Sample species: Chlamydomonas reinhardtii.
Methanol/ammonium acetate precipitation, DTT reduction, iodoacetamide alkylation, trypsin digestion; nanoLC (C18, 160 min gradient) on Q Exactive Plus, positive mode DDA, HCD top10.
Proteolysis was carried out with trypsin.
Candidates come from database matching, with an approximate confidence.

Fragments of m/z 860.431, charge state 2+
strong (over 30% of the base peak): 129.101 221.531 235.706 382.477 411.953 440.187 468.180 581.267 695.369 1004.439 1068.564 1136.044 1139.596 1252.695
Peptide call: GDASHLATTEFDVTKK
Confidence: 0.90
PTMs: none; Calculated monoisotopic mass: 1718.8475 Da; Bond coverage: 4 of 15; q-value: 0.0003
Ion assignments:
1139.596	y10
695.369	y12^2+
581.267	b6
1252.695	y11
468.180	b5
440.187	a5
1068.564	y9
129.101	y1-18